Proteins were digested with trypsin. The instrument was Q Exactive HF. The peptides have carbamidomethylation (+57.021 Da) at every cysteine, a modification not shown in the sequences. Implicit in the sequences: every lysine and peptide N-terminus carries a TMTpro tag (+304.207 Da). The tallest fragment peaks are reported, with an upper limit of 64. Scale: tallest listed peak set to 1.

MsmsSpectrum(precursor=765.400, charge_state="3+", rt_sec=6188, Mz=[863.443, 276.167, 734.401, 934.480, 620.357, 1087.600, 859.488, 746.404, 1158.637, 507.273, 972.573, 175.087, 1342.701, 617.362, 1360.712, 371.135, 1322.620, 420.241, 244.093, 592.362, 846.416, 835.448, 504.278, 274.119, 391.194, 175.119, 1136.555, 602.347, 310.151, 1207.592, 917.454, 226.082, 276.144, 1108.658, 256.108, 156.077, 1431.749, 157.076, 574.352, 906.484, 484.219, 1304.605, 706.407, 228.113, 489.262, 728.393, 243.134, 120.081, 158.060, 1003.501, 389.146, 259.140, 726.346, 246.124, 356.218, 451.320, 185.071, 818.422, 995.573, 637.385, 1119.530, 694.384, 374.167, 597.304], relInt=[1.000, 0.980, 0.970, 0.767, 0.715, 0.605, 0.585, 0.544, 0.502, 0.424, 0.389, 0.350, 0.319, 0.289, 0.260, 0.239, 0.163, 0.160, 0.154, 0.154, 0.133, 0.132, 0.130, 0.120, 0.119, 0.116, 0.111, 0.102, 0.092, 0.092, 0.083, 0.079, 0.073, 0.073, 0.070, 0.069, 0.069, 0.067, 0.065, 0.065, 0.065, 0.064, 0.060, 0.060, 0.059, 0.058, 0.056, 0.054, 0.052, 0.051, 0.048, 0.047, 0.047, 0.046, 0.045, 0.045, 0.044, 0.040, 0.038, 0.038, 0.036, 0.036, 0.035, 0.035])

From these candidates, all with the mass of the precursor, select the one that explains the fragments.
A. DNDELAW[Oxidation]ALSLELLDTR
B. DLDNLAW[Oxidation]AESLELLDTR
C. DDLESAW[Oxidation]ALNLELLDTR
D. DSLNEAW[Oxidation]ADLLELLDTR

DSLNEAW[Oxidation]ADLLELLDTR, listed as D. Matched b and y fragment ions: 8 for A, 8 for B, 8 for C and 21 for D.

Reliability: probable, 90%
Peak identities: y1 = 175.119; internal-NE-H2O = 226.082; internal-LE = 243.134; internal-NE = 244.093; internal-AW[Oxidation]-CO = 246.124; y2-NH3 = 259.140; internal-AW[Oxidation] = 274.119; y2 = 276.167; internal-LLE = 356.218; y3-NH3 = 374.167; internal-W[Oxidation]AD = 389.146; y3 = 391.194; b1 = 420.241; b2-H2O = 489.262; y4 = 504.278; b2 = 507.273; a3 = 592.362; b3-H2O = 602.347; y5 = 617.362; b3 = 620.357; a4 = 706.407; y6-H2O = 728.393; b4 = 734.401; y6 = 746.404; a5 = 835.448; b5-NH3 = 846.416; y7 = 859.488; b5 = 863.443; a6 = 906.484; b6-NH3 = 917.454; b6 = 934.480; y8 = 972.573; y9 = 1087.600; b7-NH3 = 1119.530; b7 = 1136.555; y10 = 1158.637; b8 = 1207.592; b9-H2O = 1304.605; b9 = 1322.620; y11-H2O = 1342.701; y11 = 1360.712; y12 = 1431.749